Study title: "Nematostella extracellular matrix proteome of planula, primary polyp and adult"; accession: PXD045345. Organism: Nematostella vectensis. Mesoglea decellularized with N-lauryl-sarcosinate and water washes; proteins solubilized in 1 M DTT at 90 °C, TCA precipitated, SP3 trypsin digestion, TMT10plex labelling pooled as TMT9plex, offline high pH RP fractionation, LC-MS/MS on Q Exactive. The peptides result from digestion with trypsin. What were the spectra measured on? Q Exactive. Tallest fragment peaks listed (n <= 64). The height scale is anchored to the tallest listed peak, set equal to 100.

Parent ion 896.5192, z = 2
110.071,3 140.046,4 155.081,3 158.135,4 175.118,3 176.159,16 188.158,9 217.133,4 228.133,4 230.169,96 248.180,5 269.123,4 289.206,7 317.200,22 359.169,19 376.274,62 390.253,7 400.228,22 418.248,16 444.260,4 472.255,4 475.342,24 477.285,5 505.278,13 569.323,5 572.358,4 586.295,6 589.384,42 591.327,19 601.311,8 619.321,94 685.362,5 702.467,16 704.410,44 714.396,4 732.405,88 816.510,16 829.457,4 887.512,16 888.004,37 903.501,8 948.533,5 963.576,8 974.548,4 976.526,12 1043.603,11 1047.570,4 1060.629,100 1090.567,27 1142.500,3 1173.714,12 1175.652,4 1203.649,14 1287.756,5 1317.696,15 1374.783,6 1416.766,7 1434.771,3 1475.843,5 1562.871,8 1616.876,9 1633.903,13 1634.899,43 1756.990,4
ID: [TMT6plex]-STSNLPFNINVK[TMT6plex]
Posterior probability: 0.99
PTMs: a TMT 6/10/11-plex tag on the N-terminus and a TMT 6/10/11-plex tag on K12
Calculated mass: 1791.0296 Da
Matched intensity: 83%
Precursor neutral mass: 1791.024 Da
Labelled peaks:
- y1+, 376.274
- y2+, 475.342
- y3+, 589.384
- y4+, 702.467
- y5+, 816.510
- y6+, 963.576
- y7+, 1060.629
- y8+, 1173.714
- y9+, 1287.756
- y10+, 1374.783
- y11+, 1475.843
- b1+, 317.200
- b2+, 418.248
- b3+, 505.278
- b4+, 619.321
- b5+, 732.405
- b6+, 829.457
- b7+, 976.526
- b8+, 1090.567
- b9+, 1203.649
- b10+, 1317.696
- b11+, 1416.766
- y3-NH3+, 572.358
- y7-NH3+, 1043.603
- b4-H2O+, 601.311
- b5-H2O+, 714.396
- a1+, 289.206
- a2+, 390.253
- a3+, 477.285
- a4+, 591.327
- a5+, 704.410
- a7+, 948.533
- a9+, 1175.652
- parent-H2O++, 887.512
- parent-NH3++, 888.004
- internal NL, 228.133
- internal PFN, 359.169
- internal NLPF, 472.255
- internal PFNIN, 586.295
- internal PFNINV, 685.362
- intact tag, 230.169